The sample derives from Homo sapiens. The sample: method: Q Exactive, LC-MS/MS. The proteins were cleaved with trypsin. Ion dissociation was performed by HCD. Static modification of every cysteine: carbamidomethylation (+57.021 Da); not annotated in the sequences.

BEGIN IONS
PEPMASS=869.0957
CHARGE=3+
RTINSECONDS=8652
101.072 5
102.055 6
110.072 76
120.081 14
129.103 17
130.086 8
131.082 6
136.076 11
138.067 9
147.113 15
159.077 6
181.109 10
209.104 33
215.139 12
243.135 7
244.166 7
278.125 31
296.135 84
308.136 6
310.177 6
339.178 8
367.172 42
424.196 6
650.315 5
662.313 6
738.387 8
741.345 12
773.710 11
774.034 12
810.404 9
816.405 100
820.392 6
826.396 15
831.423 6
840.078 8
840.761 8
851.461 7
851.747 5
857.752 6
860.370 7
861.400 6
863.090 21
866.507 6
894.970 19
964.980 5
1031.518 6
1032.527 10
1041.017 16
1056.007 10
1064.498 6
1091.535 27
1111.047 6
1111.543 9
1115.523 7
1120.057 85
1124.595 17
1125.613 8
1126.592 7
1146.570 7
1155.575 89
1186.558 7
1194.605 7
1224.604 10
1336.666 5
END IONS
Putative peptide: SAHAGTYEVRFFDEESYSLLRK
Confidence: 90%
Lower-ranked matches: none found
Chemical formula: C117H173N31O37; Intensity explained: 75%; Cleavages seen: 9 of 21; Source protein: Translocon-associated protein subunit delta (SSR4, P51571); Order not shown by the fragments: S1-A2, Y7-E8, V9-D13, S16-R21
Ion assignments: {"147.113": "y1", "866.507": "y7", "1124.595": "y9", "894.970": "y14++", "1041.017": "y16++", "1091.535": "y17++", "1120.057": "y18++", "1155.575": "y19++", "816.405": "y20+++", "159.077": "b2", "296.135": "b3", "367.172": "b4", "424.196": "b5", "741.345": "b13++", "129.103": "y1-H2O", "130.086": "y1-NH3", "1111.047": "y18-H2O++", "1111.543": "y18-NH3++", "1146.570": "y19-H2O++", "278.125": "b3-H2O", "131.082": "a2", "339.178": "a4", "863.090": "precursor-H2O+++", "181.109": "internal AH-CO", "209.104": "internal AH", "102.055": "Imm-E", "110.072": "Imm-H", "120.081": "Imm-F", "136.076": "Imm-Y"}